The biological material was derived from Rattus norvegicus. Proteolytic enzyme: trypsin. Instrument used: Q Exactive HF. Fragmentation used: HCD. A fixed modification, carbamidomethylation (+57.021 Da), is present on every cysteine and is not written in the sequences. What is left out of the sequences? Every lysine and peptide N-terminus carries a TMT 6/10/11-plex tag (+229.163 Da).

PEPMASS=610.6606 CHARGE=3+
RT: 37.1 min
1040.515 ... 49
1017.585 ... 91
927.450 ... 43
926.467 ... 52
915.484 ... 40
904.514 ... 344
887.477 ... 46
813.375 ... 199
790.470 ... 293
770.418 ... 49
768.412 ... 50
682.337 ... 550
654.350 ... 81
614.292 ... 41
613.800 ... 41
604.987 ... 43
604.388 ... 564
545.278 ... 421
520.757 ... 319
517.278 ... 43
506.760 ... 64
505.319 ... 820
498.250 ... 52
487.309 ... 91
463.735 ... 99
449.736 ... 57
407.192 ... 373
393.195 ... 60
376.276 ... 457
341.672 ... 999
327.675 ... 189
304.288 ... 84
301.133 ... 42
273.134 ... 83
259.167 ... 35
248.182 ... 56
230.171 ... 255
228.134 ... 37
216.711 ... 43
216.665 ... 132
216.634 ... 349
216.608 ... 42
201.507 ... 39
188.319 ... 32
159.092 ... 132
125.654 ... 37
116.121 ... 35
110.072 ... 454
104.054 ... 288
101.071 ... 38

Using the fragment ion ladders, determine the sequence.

The 3+ precursor at m/z 610.6606 corresponds to a neutral mass of 1828.960 Da.

y ions: C-terminus first, starting mass water plus a proton (19.018):
y1 376.276: +357.258 = K(+229.16)
y2 505.319: +129.043 = E
y3 604.388: +99.069 = V
y4 790.470: +186.082 = W
y5 904.514: +114.044 = N
y6 1017.585: +113.071 = L/I
Delta mass, final y ion to intact peptide (MH+): 812.38 = an unassigned stretch

b ladder from the N-terminus, baseline proton = 1.007:
b 545.278: +544.271 = possibly E + W, after taking off the terminal +229.16
b 682.337: +137.059 = H
b 813.375: +131.038 = M
b 926.467: +113.092 = L/I
b 1040.515: +114.048 = N

So far the sequence reads (544.271 Da)HMLNWVEK, with masses in place of the unread parts. L is written for L/I.

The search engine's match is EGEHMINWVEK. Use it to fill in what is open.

[+229.1629]-EGE accounts for the 544.271 gap (calc. 544.270).
The peptide's calculated mass is 1828.955 Da.

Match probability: 0.99
Fragment assignments: 104.05 is imm M; 110.07 is imm H; 159.09 is imm W; 228.13 is internal-IN; 230.17 is cleaved tag; 273.13 is internal-NW-CO; 301.13 is internal-NW; 341.67 is b_4²⁺; 376.28 is y_1; 407.19 is b_5²⁺; 463.74 is b_6²⁺; 487.31 is y_2-H2O; 505.32 is y_2; 517.28 is a_3; 520.76 is b_7²⁺; 545.28 is b_3; 604.39 is y_3; 604.99 is prec-NH3³⁺; 613.80 is b_8²⁺; 682.34 is b_4; 790.47 is y_4; 813.38 is b_5; 887.48 is y_5-NH3; 904.51 is y_5; 915.48 is prec²⁺; 926.47 is b_6; 1017.59 is y_6; 1040.52 is b_7